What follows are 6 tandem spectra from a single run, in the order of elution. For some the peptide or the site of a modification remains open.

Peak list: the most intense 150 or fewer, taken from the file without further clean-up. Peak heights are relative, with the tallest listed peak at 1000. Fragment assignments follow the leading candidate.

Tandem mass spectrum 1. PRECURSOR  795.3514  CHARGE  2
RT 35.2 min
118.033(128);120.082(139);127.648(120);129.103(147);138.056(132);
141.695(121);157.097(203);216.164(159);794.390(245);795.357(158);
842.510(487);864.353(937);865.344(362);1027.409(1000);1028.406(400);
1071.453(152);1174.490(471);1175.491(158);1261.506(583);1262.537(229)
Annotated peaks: y8 (864.35); y9 (1027.41); y10 (1174.49); y11 (1261.51); b2 (157.10); a2 (129.10); Imm-F (120.08); y9+i (1028.41); y10+i (1175.49)
Match: VGATSFYSTC[+57.0215]QSN[-17.0265]GK [25%] or VGATSFYSTC[+57.0215]Q[-17.0265]SNGK [15%] or anything else [60%]

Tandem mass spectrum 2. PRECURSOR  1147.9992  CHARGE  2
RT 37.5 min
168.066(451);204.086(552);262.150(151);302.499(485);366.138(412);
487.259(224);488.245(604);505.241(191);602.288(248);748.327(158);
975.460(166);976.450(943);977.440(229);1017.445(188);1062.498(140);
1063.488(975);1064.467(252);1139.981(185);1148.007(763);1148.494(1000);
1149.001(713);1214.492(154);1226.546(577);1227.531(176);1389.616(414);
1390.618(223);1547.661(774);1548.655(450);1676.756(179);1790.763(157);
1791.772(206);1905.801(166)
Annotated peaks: y2 (262.15); y4 (488.25); y5 (602.29); y8 (976.45); y9 (1063.49); y10 (1226.55); y11 (1389.62); y13 (1547.66); y15 (1790.76); y16 (1905.80); b4 (505.24); b6 (748.33); b17^2 (1017.45); b10-H2O (1214.49); prec^2 (1148.01); y11+i (1390.62); y13+i (1548.66); y15+i (1791.77)
Match: FNKN[+0.9840]NEGTYYSPNYNPQ[+0.9840]SR [95%]
Formula: C100H139N27O36
Calculated mass: 2293.9876 Da
Precursor mass error: -1.6 ppm
Backbone bonds with an ion: 10 of 18

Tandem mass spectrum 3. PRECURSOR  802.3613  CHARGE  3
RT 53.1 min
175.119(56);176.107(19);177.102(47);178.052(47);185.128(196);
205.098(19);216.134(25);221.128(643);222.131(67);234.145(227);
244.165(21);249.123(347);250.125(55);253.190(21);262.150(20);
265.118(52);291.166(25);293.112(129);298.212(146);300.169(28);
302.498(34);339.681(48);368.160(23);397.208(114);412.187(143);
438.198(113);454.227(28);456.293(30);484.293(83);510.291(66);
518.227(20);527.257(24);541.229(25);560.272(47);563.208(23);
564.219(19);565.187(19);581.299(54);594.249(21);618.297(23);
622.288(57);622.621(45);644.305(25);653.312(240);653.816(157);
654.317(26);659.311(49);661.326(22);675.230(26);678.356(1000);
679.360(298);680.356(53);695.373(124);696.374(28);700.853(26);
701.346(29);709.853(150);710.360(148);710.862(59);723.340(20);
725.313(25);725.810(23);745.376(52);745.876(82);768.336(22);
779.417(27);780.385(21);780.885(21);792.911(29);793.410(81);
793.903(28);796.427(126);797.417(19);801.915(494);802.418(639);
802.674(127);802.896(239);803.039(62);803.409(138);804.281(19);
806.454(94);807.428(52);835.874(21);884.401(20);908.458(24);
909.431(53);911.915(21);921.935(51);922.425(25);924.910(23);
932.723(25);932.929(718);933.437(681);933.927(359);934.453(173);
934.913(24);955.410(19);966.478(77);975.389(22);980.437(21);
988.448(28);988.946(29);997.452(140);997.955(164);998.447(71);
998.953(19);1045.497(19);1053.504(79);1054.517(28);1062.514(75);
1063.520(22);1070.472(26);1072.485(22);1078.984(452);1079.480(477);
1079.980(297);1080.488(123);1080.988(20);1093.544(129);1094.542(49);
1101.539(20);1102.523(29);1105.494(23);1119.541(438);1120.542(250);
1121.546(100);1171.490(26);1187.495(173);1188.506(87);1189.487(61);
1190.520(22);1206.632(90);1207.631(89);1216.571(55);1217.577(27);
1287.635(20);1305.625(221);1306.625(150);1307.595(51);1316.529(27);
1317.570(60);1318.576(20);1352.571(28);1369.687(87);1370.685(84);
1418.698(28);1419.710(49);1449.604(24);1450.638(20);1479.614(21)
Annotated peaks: y1 (175.12); y2 (262.15); y5 (581.30); y6 (678.36); y6^2 (339.68); y7 (806.45); y8 (966.48); y9 (1053.50); y9^2 (527.26); y10 (1216.57); y11^2 (659.31); y13^2 (780.39); y15^2 (884.40); y16^2 (932.93); y17^2 (997.45); y18^2 (1078.98); b2 (249.12); b3 (412.19); b4 (541.23); b8 (975.39); b10 (1189.49); b11 (1352.57); b18^2 (1072.49); y6-NH3 (661.33); y17-H2O^2 (988.45); y18-NH3^2 (1070.47); b10-H2O (1171.49); a2 (221.13); internal-TY (265.12); internal-YE (293.11); a2+i (222.13); b2+i (250.13); y6+i (679.36); y13^2+i (780.89); y16^2+i (933.44); y17-H2O^2+i (988.95); y17^2+i (997.96); y18^2+i (1079.48); y18^2+2i (1079.98); y18^2+3i (1080.49); y10+i (1217.58)
Match: TFYEPGEEITYSC[+57.0215]KPGYVSR plus a sodium ion in place of a proton (+21.982 Da), site not determined [90%]

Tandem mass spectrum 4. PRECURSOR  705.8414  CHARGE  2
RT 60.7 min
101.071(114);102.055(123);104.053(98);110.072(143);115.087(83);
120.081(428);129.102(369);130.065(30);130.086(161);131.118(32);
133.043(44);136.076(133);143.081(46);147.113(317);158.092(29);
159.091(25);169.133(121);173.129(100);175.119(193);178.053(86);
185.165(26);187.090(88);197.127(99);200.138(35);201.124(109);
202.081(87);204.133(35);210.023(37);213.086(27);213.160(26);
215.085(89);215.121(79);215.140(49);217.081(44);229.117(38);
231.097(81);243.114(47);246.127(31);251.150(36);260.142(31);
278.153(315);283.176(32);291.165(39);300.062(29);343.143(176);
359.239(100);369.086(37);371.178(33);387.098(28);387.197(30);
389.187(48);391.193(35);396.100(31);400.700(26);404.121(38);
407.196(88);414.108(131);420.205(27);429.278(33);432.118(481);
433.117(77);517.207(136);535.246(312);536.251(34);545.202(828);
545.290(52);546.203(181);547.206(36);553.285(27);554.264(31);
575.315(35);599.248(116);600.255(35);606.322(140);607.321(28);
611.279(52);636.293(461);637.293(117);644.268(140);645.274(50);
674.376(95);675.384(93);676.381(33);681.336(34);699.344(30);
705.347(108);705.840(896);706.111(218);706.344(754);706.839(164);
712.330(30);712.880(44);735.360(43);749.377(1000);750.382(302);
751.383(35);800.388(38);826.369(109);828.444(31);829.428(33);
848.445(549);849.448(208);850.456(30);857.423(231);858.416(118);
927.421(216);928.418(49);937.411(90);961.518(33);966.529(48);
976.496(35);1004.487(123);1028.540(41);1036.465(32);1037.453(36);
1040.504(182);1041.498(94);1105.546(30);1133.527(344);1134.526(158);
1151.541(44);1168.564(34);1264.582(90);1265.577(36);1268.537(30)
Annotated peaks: none
Match: no peptide assigned

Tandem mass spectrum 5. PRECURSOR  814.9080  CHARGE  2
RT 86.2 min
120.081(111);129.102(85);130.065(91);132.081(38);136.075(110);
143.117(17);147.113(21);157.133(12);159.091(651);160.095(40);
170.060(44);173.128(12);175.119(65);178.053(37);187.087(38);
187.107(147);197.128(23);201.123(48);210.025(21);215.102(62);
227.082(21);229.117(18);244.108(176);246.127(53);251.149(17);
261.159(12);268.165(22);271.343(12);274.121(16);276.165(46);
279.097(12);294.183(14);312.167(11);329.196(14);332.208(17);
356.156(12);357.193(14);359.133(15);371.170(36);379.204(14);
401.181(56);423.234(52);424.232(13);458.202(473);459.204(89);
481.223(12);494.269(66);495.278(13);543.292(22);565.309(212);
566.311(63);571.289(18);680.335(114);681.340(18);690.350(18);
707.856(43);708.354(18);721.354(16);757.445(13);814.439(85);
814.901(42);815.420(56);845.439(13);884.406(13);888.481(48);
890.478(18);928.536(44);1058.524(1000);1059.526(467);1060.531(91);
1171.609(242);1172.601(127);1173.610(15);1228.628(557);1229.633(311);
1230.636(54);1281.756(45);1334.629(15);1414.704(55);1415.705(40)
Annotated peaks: y1 (175.12); y2 (276.17); y3 (423.23); y4 (494.27); y5 (565.31); y6 (680.34); y8 (890.48); y10 (1058.52); y11 (1171.61); y12 (1228.63); y13 (1414.70); y13^2 (707.86); b2 (215.10); b3 (401.18); b4 (458.20); b5 (571.29); a2 (187.11); a5 (543.29); prec^2 (814.90); internal-ID-CO (201.12); internal-ID (229.12); internal-WG (244.11); internal-GPI (268.17); internal-WGI (357.19); Imm-F (120.08); Imm-W (159.09); Imm-W+i (160.10); b4+i (459.20); y5+i (566.31); y6+i (681.34); y13^2+i (708.35); y10+i (1059.53); y10+2i (1060.53); y12+i (1229.63); y12+2i (1230.64); y13+i (1415.71)
Match: DVWGIE[-18.0106]GPIDAAFTR [85%] or anything else [15%]
Formula: C75H109N19O22
Calculated mass: 1627.7995 Da
Precursor mass error: +1.2 ppm
Backbone bonds with an ion: 11 of 14

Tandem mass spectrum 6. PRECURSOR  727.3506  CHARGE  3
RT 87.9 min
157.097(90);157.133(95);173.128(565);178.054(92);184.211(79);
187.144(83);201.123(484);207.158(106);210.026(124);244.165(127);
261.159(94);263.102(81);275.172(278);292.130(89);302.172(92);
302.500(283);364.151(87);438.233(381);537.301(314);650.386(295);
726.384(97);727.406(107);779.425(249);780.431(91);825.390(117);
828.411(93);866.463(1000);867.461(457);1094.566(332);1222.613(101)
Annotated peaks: y3 (275.17); y4 (438.23); y5 (537.30); y6 (650.39); y7 (779.43); y8 (866.46); y10 (1094.57); y11 (1222.61); b2 (201.12); b3 (302.17); a2 (173.13); internal-FN[+0.9840] (263.10); internal-YQ (292.13); internal-TFN[+0.9840] (364.15); y7+i (780.43); y8+i (867.46)
Match: SLTFN[+0.9840]ETYQDISELVYGAK isolated at M+1 [75%] or SLTFNETYQ[+0.9840]DISELVYGAK isolated at M+1 [10%] or SLTFN[+0.9840]ETYQ[+0.9840]DISELVYGAK [5%]

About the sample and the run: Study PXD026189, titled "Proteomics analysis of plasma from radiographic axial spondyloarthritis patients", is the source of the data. The sample was obtained from Homo sapiens. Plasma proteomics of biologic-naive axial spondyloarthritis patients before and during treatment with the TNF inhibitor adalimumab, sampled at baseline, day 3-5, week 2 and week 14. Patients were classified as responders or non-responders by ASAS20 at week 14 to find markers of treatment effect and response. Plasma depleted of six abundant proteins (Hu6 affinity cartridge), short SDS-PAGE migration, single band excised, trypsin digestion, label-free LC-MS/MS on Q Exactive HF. Sample conditions: material: depleted plasma; treatment: adalimumab; clinical group: axial spondyloarthritis, responder. Proteolytic enzyme: trypsin. These spectra were measured on Q Exactive HF.